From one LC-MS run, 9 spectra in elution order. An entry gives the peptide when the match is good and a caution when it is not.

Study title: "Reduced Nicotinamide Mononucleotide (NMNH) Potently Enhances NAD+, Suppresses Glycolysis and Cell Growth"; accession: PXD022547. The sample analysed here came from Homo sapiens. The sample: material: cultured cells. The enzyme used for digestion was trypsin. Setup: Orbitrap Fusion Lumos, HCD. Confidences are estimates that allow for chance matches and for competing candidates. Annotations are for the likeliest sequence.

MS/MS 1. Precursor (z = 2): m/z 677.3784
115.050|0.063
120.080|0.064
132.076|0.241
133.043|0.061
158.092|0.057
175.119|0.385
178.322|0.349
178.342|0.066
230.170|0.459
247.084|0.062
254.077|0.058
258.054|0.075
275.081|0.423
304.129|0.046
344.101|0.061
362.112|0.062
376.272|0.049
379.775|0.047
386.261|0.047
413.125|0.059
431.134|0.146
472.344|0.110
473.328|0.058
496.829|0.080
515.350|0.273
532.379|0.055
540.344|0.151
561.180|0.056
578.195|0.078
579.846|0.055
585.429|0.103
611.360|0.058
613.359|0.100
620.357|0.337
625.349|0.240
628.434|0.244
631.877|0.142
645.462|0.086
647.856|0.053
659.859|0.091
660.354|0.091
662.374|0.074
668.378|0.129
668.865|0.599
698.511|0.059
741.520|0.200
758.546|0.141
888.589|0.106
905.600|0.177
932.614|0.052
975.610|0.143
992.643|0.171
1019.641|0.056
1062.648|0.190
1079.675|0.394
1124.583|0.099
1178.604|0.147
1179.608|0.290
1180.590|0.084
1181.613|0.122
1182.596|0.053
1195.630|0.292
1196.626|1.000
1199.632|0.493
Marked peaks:
175.119: y1
532.379: y2
645.462: y3
758.546: y4
379.775: y4++
905.600: y5
992.643: y6
496.829: y6++
1079.675: y7
540.344: y7++
620.357: y8++
275.081: b2
362.112: b3
158.092: y1-NH3
515.350: y2-NH3
628.434: y3-NH3
741.520: y4-NH3
888.589: y5-NH3
975.610: y6-NH3
1062.648: y7-NH3
258.054: b2-NH3
344.101: b3-H2O
431.134: b4-H2O
578.195: b5-H2O
247.084: a2
668.378: parent-H2O++
668.865: parent-NH3++
120.080: imm(F)
133.043: imm(C(cam))
230.170: intact tag
Sequence: NC[+57.0215]SSFLIK[+229.1629]R - 0.99
Intensity explained: 52%
Observed mass: 1352.742 Da

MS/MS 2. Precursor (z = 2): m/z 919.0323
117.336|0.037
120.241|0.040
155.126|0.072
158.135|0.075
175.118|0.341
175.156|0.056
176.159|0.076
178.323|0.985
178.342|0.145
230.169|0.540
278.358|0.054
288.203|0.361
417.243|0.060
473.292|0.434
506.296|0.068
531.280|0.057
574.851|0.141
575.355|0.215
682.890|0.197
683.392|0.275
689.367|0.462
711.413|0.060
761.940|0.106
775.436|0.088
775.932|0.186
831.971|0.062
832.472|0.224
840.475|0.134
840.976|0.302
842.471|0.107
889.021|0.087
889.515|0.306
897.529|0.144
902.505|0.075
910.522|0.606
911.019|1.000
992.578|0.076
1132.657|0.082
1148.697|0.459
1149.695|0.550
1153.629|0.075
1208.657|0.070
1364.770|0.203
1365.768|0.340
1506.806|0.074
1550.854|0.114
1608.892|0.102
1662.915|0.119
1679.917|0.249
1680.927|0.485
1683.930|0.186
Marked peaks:
175.118: y1
288.203: y2
417.243: y3
531.280: y4
1148.697: y7
574.851: y7++
1364.770: y9
682.890: y9++
473.292: b2
689.367: b4
775.436: b9++
831.971: b10++
910.522: parent-NH3++
230.169: intact tag
683.392: y9++ isotope
911.019: parent-NH3++ isotope
1149.695: y7 isotope
Sequence: K[+229.1629]DTDFK[+229.1629]LNELR - 0.55; or [+229.1629]-KDTDFK[+229.1629]LNELR - 0.30
Observed mass: 1836.050 Da

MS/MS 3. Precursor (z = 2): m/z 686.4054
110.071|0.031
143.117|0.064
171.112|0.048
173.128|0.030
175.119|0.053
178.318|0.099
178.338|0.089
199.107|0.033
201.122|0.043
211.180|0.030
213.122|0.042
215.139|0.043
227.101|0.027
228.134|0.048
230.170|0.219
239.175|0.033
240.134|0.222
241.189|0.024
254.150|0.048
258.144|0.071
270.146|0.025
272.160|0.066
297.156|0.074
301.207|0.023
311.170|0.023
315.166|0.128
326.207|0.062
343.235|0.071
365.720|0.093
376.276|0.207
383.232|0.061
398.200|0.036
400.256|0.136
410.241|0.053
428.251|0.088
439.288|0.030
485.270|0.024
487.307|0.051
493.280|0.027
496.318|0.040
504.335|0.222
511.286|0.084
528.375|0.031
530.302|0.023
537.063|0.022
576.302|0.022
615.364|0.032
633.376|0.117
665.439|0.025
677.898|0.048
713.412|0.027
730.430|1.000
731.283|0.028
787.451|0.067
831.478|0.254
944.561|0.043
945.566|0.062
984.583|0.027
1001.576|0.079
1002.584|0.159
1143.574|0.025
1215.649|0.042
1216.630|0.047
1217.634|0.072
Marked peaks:
376.276: y1
504.335: y2
633.376: y3
730.430: y4
831.478: y5
944.561: y6
1001.576: y7
201.122: b2
258.144: b3
428.251: b5
487.307: y2-NH3
615.364: y3-H2O
240.134: b3-H2O
410.241: b5-H2O
173.128: a2
400.256: a5
677.898: parent-NH3++
143.117: int(GL-CO)
171.112: int(GL)
199.107: int(TP)
215.139: int(LT)
227.101: int(PE)
228.134: int(GLG)
254.150: int(GLT-H2O)
272.160: int(GLT)
315.166: int(SGLG)
230.170: intact tag
Sequence: ISGLGLTPEQK[+229.1629] - 0.99
Intensity explained: 66%
Observed mass: 1370.796 Da

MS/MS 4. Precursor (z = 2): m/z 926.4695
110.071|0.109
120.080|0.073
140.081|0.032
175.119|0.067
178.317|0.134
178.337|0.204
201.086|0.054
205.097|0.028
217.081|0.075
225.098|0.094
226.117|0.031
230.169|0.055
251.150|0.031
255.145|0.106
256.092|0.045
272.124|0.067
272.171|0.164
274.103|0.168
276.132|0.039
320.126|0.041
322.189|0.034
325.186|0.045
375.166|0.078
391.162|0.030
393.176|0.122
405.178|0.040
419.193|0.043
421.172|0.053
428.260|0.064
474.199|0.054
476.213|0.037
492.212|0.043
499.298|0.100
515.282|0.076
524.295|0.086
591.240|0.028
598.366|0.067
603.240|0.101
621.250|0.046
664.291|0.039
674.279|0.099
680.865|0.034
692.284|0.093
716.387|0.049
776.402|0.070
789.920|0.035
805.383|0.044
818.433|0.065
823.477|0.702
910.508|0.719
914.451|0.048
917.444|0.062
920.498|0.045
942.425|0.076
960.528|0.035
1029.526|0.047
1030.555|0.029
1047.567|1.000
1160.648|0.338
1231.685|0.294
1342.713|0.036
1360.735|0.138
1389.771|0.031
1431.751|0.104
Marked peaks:
175.119: y1
272.171: y2
428.260: y4
499.298: y5
598.366: y6
823.477: y8
910.508: y9
1047.567: y10
1160.648: y11
1231.685: y12
1360.735: y13
680.865: y13++
1431.751: y14
716.387: y14++
789.920: y15++
818.433: y16++
217.081: b2
274.103: b3
421.172: b4
492.212: b5
621.250: b6
692.284: b7
942.425: b9
255.145: y2-NH3
515.282: y10-H2O++
1342.713: y13-H2O
256.092: b3-H2O
474.199: b5-H2O
603.240: b6-H2O
674.279: b7-H2O
393.176: a4
664.291: a7
201.086: int(AE)
205.097: int(GF)
225.098: int(HS)
226.117: int(PQ)
251.150: int(IH)
272.124: int(AEA)
276.132: int(GFA)
322.189: int(AIH)
325.186: int(PQV)
391.162: int(DGFA)
405.178: int(GFAE)
419.193: int(FAEA)
110.071: imm(H)
120.080: imm(F)
Sequence: TDGFAEAIHSPQVAGVPR - 0.99
Intensity explained: 84%
Observed mass: 1850.924 Da

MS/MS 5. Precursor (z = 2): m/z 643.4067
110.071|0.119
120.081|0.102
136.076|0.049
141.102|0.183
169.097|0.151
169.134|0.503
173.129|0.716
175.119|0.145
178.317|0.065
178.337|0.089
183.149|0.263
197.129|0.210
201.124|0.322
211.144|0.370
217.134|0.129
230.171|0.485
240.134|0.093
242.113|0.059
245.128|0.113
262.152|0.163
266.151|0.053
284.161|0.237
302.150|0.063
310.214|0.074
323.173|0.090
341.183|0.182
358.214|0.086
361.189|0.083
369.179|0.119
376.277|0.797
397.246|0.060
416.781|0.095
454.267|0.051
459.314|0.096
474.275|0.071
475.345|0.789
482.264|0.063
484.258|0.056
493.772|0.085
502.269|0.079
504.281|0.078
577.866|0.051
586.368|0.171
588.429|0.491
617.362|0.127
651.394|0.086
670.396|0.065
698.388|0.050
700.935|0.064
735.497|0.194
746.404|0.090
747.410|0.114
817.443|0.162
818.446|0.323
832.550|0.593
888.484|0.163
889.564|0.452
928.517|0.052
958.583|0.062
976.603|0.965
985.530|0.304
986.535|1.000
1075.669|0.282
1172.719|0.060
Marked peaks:
376.277: y1
475.345: y2
588.429: y3
735.497: y4
832.550: y5
416.781: y5++
889.564: y6
976.603: y7
1075.669: y8
1172.719: y9
211.144: b2
310.214: b3
397.246: b4
454.267: b5
698.388: b7
958.583: y7-H2O
577.866: y9-H2O++
183.149: a2
670.396: a7
169.134: int(PV-CO)
197.129: int(PV)
217.134: int(PF-CO)
242.113: int(SGP)
245.128: int(PF)
266.151: int(PVS-H2O)
284.161: int(PVS)
302.150: int(GPF)
341.183: int(PVSG)
358.214: int(PFL)
120.081: imm(F)
230.171: intact tag
Sequence: IPVSGPFLVK[+229.1629] - 0.99
Intensity explained: 59%
Observed mass: 1284.799 Da

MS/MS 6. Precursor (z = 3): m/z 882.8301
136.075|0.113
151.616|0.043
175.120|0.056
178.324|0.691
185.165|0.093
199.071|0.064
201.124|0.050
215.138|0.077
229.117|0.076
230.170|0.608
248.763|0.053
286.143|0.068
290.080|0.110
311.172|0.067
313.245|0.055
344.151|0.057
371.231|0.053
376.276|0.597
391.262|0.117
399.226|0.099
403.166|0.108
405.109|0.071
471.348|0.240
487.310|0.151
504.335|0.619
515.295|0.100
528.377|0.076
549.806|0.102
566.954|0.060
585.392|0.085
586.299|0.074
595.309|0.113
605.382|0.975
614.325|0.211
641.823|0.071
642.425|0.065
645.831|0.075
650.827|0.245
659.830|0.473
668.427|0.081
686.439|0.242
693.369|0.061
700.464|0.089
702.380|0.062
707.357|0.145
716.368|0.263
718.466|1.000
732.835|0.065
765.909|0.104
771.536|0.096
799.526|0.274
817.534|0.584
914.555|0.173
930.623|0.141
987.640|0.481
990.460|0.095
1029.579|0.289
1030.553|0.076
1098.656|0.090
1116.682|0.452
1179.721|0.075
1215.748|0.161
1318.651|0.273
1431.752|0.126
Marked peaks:
376.276: y1
504.335: y2
605.382: y3
718.466: y4
817.534: y5
930.623: y6
987.640: y7
1116.682: y8
1215.748: y9
471.348: b2
528.377: b3
585.392: b4
686.439: b5
799.526: b6
914.555: b7
1029.579: b8
515.295: b8++
595.309: b9++
1318.651: b10
659.830: b10++
716.368: b11++
765.909: b12++
487.310: y2-NH3
668.427: b5-H2O
391.262: b6-H2O++
586.299: b9-H2O++
650.827: b10-H2O++
201.124: int(ID-CO)
215.138: int(TI)
229.117: int(ID)
286.143: int(VEG)
290.080: int(C[+57.0215]E)
399.226: int(LVEG)
403.166: int(C[+57.0215]EL)
405.109: int(DC[+57.0215]E)
230.170: intact tag
Sequence: K[+229.1629]LGGTIDDC[+57.0215]ELVEGLVLTQK[+229.1629] - 0.95
Intensity explained: 77%
Observed mass: 2645.468 Da

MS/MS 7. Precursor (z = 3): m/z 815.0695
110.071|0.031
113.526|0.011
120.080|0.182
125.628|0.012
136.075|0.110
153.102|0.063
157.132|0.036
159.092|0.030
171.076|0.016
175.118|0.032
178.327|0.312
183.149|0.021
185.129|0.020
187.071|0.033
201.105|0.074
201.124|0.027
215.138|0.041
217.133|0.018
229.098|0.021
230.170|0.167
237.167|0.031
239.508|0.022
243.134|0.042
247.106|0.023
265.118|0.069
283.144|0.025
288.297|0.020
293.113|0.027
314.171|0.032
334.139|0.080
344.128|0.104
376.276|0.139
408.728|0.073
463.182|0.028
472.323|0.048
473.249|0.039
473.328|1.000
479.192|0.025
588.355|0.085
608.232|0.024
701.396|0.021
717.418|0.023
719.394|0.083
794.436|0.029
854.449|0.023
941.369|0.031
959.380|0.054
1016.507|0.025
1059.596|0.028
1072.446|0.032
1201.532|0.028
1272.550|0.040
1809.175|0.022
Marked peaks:
376.276: y1
473.328: y2
237.167: y2++
588.355: y3
719.394: y4
408.728: y5++
293.113: b2
959.380: b8
1272.550: b11
479.192: b4-H2O
608.232: b5-H2O
941.369: b8-H2O
265.118: a2
157.132: int(AI-CO)
185.129: int(AI)
187.071: int(GE)
201.105: int(PM-CO)
215.138: int(EI-CO)
229.098: int(PM)
243.134: int(EI)
314.171: int(IEA)
334.139: int(FGE)
344.128: int(PMD)
463.182: int(EFGE)
120.080: imm(F)
136.075: imm(Y)
230.170: intact tag
Sequence: EYFGEFGEIEAIELPMDPK[+229.1629] - 0.99
Intensity explained: 73%
Observed mass: 2442.187 Da

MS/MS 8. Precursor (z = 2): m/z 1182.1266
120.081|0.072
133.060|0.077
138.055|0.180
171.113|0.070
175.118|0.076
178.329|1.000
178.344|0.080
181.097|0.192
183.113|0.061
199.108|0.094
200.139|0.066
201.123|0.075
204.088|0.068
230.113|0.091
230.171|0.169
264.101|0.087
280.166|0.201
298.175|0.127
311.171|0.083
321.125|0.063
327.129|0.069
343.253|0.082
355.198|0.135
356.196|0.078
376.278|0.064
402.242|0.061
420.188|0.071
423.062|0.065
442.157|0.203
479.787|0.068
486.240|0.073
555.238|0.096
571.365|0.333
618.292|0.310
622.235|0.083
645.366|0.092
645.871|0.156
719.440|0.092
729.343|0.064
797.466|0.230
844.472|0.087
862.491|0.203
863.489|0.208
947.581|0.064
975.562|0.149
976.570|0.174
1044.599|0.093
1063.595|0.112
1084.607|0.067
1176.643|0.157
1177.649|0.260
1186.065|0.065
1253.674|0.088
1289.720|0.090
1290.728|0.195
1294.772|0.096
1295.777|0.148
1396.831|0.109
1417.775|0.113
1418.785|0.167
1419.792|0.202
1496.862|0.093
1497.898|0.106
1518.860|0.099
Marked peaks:
133.060: y1
264.101: y2
321.125: y3
420.188: y4
618.292: y6
343.253: b1
571.365: b3
862.491: b6
975.562: b7
1176.643: b9
1289.720: b10
1417.775: b11
844.472: b6-H2O
1044.599: b8-H2O
280.166: int(PTV-H2O)
298.175: int(PTV)
355.198: int(PTVG)
486.240: int(PTVGM)
120.081: imm(F)
230.171: intact tag
863.489: b6 isotope
976.570: b7 isotope
1418.785: b11 isotope
1419.792: b11 2nd isotope
Sequence: [+229.1629]-LLDFGSLSNLQVTQPTVGMN - 0.99
Intensity explained: 40%
Observed mass: 2362.239 Da

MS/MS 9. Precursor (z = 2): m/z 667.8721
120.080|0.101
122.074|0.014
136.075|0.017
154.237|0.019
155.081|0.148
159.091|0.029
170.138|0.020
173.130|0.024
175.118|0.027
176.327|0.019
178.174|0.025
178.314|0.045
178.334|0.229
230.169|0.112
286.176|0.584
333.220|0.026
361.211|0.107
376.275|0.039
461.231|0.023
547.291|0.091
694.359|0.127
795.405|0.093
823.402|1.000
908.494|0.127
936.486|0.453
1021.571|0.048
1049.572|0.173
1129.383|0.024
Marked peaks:
286.176: y3
361.211: b1
547.291: b2
694.359: b3
823.402: b4
936.486: b5
1049.572: b6
333.220: a1
795.405: a4
908.494: a5
1021.571: a6
155.081: int(PG)
120.080: imm(F)
159.091: imm(W)
230.169: intact tag
Sequence: [+229.1629]-MWFEILPGL - 0.99
Intensity explained: 86%
Observed mass: 1333.730 Da